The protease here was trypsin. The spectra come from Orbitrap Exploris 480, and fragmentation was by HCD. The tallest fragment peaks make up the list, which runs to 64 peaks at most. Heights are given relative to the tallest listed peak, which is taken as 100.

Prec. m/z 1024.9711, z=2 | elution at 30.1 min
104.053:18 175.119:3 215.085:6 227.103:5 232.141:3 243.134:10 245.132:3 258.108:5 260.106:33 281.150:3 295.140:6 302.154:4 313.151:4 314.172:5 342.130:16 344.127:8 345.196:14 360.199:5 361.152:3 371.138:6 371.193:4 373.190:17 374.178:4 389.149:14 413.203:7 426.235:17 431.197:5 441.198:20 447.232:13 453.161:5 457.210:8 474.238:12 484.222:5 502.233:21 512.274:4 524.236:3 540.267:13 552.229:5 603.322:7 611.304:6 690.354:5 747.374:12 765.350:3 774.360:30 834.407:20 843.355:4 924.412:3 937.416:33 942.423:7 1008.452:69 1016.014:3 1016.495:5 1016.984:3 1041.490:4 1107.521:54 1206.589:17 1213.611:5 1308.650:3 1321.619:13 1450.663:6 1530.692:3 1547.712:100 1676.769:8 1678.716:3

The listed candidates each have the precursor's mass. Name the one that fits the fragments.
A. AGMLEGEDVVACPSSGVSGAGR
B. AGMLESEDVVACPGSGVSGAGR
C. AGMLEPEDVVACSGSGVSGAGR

Which one? C, AGMLEPEDVVACSGSGVSGAGR.

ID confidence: near certain
Annotation:
175.119,y1
232.141,y2
360.199,y4
447.232,y5
603.322,y7
690.354,y8
747.374,y9
834.407,y10
937.416,y11
1008.452,y12
1107.521,y13
1206.589,y14
1321.619,y15
1450.663,y16
1547.712,y17
774.360,y17^2+
1676.769,y18
260.106,b3
373.190,b4
502.233,b5
843.355,b8
942.423,b9
1041.490,b10
1530.692,y17-NH3
765.350,y17-H2O^2+
484.222,b5-H2O
924.412,b9-H2O
345.196,a4
474.238,a5
227.103,internal-EP
243.134,internal-LE
245.132,internal-ML
302.154,internal-GML
314.172,internal-DVV
342.130,internal-PED
361.152,internal-VACS
431.197,internal-GMLE
441.198,internal-PEDV
540.267,internal-PEDVV
611.304,internal-PEDVVA
104.053,immonium M